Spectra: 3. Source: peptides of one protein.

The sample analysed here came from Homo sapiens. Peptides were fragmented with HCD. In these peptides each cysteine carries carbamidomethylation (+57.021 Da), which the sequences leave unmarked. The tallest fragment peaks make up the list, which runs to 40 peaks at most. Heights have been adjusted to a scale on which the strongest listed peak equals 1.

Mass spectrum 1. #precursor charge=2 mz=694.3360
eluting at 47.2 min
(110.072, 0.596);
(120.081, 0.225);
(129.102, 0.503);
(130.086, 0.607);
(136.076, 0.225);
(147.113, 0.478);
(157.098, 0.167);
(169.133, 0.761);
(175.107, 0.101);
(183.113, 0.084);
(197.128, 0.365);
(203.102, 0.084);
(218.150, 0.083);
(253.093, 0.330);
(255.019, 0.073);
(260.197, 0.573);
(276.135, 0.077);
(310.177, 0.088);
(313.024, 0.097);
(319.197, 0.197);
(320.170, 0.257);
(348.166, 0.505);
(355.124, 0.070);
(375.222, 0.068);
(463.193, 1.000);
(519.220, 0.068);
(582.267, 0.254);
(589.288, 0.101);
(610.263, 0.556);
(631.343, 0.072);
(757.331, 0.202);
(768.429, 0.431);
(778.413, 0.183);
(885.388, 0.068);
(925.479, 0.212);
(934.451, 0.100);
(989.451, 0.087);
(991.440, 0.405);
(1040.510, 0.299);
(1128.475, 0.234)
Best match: [Gln->pyro-Glu]-QVHDFFQQDLK (0.99)
Ion assignments:
(110.072, 0.596) (imm(H));
(120.081, 0.225) (imm(F));
(129.102, 0.503) (y1-H2O);
(130.086, 0.607) (y1-NH3);
(136.076, 0.225) (unknown);
(147.113, 0.478) (y1);
(157.098, 0.167) (unknown);
(169.133, 0.761) (unknown);
(175.107, 0.101) (unknown);
(183.113, 0.084) (a2);
(197.128, 0.365) (unknown);
(203.102, 0.084) (unknown);
(218.150, 0.083) (unknown);
(253.093, 0.330) (int(HD));
(255.019, 0.073) (unknown);
(260.197, 0.573) (y2);
(276.135, 0.077) (int(FQ));
(310.177, 0.088) (unknown);
(313.024, 0.097) (unknown);
(319.197, 0.197) (unknown);
(320.170, 0.257) (a3);
(348.166, 0.505) (b3);
(355.124, 0.070) (unknown);
(375.222, 0.068) (y3);
(463.193, 1.000) (b4);
(519.220, 0.068) (int(FQQD));
(582.267, 0.254) (a5);
(589.288, 0.101) (y9 2+);
(610.263, 0.556) (b5);
(631.343, 0.072) (y5);
(757.331, 0.202) (b6);
(768.429, 0.431) (unknown);
(778.413, 0.183) (y6);
(885.388, 0.068) (b7);
(925.479, 0.212) (y7);
(934.451, 0.100) (unknown);
(989.451, 0.087) (unknown);
(991.440, 0.405) (unknown);
(1040.510, 0.299) (y8);
(1128.475, 0.234) (b9)

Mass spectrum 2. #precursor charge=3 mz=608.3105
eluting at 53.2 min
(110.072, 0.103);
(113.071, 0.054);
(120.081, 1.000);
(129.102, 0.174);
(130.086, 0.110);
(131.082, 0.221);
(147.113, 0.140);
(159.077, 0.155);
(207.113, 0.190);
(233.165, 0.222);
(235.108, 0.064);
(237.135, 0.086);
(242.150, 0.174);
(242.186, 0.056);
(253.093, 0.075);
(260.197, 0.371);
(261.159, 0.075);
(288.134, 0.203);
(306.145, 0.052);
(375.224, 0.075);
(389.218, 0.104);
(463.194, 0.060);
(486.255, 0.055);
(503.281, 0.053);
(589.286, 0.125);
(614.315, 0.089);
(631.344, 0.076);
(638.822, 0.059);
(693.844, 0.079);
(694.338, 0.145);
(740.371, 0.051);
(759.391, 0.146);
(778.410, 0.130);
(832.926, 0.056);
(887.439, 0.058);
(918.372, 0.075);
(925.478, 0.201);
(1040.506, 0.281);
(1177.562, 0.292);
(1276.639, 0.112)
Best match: ASFLQVHDFFQQDLK (0.99)
Ion assignments:
(110.072, 0.103) (imm(H));
(113.071, 0.054) (unknown);
(120.081, 1.000) (imm(F));
(129.102, 0.174) (y1-H2O);
(130.086, 0.110) (y1-NH3);
(131.082, 0.221) (a2);
(147.113, 0.140) (y1);
(159.077, 0.155) (b2);
(207.113, 0.190) (int(SF-CO));
(233.165, 0.222) (int(FL-CO));
(235.108, 0.064) (int(SF));
(237.135, 0.086) (int(VH));
(242.150, 0.174) (int(LQ));
(242.186, 0.056) (y2-H2O);
(253.093, 0.075) (int(HD));
(260.197, 0.371) (y2);
(261.159, 0.075) (int(FL));
(288.134, 0.203) (b3-H2O);
(306.145, 0.052) (b3);
(375.224, 0.075) (y3);
(389.218, 0.104) (int(FLQ));
(463.194, 0.060) (unknown);
(486.255, 0.055) (y4-NH3);
(503.281, 0.053) (y4);
(589.286, 0.125) (y9 2+);
(614.315, 0.089) (y5-NH3);
(631.344, 0.076) (y5);
(638.822, 0.059) (y10 2+);
(693.844, 0.079) (y11-H2O 2+);
(694.338, 0.145) (y11-NH3 2+);
(740.371, 0.051) (unknown);
(759.391, 0.146) (y12 2+);
(778.410, 0.130) (y6);
(832.926, 0.056) (y13 2+);
(887.439, 0.058) (unknown);
(918.372, 0.075) (unknown);
(925.478, 0.201) (y7);
(1040.506, 0.281) (y8);
(1177.562, 0.292) (y9);
(1276.639, 0.112) (y10)

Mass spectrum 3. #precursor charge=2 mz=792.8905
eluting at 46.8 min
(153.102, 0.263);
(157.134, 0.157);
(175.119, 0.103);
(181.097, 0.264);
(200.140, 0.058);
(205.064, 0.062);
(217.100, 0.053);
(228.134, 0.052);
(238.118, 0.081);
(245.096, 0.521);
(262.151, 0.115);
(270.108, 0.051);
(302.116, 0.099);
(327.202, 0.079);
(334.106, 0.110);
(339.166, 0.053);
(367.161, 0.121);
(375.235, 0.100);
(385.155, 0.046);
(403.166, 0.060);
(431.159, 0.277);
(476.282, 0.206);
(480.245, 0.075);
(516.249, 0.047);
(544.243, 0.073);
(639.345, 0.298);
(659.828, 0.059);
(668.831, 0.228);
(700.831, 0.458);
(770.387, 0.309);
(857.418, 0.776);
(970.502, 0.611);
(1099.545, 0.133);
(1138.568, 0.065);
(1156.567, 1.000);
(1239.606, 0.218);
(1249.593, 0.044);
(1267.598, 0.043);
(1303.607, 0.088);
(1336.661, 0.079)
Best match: AIPM[Oxidation]GELSMYTLSR (0.99)
Ion assignments:
(153.102, 0.263) (unknown);
(157.134, 0.157) (a2);
(175.119, 0.103) (y1);
(181.097, 0.264) (unknown);
(200.140, 0.058) (unknown);
(205.064, 0.062) (int(M[Oxidation]G));
(217.100, 0.053) (int(PM[Oxidation]-CO));
(228.134, 0.052) (unknown);
(238.118, 0.081) (unknown);
(245.096, 0.521) (int(PM[Oxidation]));
(262.151, 0.115) (y2);
(270.108, 0.051) (unknown);
(302.116, 0.099) (int(PM[Oxidation]G));
(327.202, 0.079) (unknown);
(334.106, 0.110) (int(M[Oxidation]GE));
(339.166, 0.053) (unknown);
(367.161, 0.121) (unknown);
(375.235, 0.100) (y3);
(385.155, 0.046) (unknown);
(403.166, 0.060) (unknown);
(431.159, 0.277) (int(PM[Oxidation]GE));
(476.282, 0.206) (y4);
(480.245, 0.075) (unknown);
(516.249, 0.047) (unknown);
(544.243, 0.073) (int(PM[Oxidation]GEL));
(639.345, 0.298) (y5);
(659.828, 0.059) (unknown);
(668.831, 0.228) (y12-CH4SO 2+);
(700.831, 0.458) (y12 2+);
(770.387, 0.309) (y6);
(857.418, 0.776) (y7);
(970.502, 0.611) (y8);
(1099.545, 0.133) (y9);
(1138.568, 0.065) (unknown);
(1156.567, 1.000) (y10);
(1239.606, 0.218) (y11-CH4SO);
(1249.593, 0.044) (unknown);
(1267.598, 0.043) (unknown);
(1303.607, 0.088) (y11);
(1336.661, 0.079) (y12-CH4SO)

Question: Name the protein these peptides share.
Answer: Voltage-dependent calcium channel gamma-4 subunit (CACNG4, Q9UBN1).

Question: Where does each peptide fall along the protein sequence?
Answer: AIPMGELSMYTLSR (268-281), ASFLQVHDFFQQDLK (298-312), QVHDFFQQDLK (302-312).

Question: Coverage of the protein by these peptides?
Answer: 29 of 327 residues, which is 9%.